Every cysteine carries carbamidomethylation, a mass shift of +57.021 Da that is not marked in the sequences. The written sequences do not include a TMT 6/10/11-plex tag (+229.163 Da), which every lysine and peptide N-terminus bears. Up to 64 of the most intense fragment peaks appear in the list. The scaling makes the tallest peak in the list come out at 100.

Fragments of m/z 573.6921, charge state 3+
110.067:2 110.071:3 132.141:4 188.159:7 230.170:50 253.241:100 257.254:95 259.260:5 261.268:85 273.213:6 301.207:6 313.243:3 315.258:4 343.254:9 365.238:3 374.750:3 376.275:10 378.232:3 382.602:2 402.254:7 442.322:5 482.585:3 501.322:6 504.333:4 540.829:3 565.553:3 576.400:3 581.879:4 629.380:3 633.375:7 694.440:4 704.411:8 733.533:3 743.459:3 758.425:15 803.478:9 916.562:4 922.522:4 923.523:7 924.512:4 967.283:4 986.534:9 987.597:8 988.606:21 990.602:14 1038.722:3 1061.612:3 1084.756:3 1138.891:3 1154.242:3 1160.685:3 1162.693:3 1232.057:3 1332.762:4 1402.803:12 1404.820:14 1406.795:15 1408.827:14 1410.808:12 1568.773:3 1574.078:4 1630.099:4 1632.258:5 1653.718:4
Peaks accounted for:
230.170 → tag ion
273.213 → a1
301.207 → b1
376.275 → y1
402.254 → b2
501.322 → b3
629.380 → b4
733.533 → y2
758.425 → b5
986.534 → b7
Potential peptides:
  ATVQEIDKK [0.90]
PTMs: only the fixed ones
Molecular formula: C68[13C]12H138N15[15N]3O22
Theoretical neutral mass: 1718.0547 Da
Mass error: -0.1 ppm
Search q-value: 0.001
From protein: CS domain-containing protein (MGAL_10B004793, A0A8B6DIV7)
Protein's organism: Mytilus galloprovincialis
Measured neutral mass: 1718.054 Da
Residues whose order the peaks leave open: I6-D7

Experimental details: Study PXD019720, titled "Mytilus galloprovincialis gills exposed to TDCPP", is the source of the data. Organism: Mytilus galloprovincialis. Recorded for this sample: run type: fraction series; material: gills; mixed conditions: control, solvent control (acetone) and TDCPP 10 µg/L at 7 and 28 days; extract: high pH reversed-phase peptide fraction; fraction: fraction 5. The proteins underwent trypsin digestion. The peptides were measured on LTQ Orbitrap Elite.